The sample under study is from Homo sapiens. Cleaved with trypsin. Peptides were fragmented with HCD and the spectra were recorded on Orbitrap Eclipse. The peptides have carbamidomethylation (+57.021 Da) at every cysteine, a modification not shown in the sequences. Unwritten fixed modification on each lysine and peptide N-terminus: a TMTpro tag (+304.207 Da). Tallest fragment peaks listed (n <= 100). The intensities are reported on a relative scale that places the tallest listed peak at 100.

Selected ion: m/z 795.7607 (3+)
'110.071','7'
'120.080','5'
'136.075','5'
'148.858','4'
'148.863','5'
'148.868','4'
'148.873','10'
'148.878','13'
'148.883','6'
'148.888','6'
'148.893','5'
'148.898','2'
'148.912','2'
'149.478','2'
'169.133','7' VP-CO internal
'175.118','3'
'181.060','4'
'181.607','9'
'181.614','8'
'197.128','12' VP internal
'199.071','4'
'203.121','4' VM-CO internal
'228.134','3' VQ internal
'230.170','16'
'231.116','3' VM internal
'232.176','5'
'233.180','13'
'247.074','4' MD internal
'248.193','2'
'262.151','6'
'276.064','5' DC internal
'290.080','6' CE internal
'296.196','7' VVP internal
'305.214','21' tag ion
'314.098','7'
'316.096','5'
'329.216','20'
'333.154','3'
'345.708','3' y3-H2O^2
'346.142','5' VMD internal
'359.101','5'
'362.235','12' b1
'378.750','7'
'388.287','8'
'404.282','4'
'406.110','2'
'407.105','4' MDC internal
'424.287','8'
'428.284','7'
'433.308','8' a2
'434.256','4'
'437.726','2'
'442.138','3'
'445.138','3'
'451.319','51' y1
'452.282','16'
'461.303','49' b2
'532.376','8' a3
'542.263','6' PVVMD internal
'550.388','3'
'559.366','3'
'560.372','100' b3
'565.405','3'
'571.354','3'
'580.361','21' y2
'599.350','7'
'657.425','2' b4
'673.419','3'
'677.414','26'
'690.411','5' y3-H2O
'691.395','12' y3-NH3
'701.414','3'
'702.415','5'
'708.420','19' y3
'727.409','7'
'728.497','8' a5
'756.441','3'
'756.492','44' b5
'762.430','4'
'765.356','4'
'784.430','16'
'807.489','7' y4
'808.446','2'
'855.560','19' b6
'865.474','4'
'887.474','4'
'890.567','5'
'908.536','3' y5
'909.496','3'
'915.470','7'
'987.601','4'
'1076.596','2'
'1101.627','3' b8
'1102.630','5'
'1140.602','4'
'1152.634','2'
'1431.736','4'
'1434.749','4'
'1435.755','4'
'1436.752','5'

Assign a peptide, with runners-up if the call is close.
GVVPVVMDCESTVQEK
Assignment confidence: 0.99

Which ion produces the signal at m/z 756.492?
At m/z 756.492: b5, corresponding to the first 5 residues (GVVPV), charge 1+.

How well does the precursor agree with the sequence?
Theoretical m/z = 795.7598, thus error = +1.1 ppm.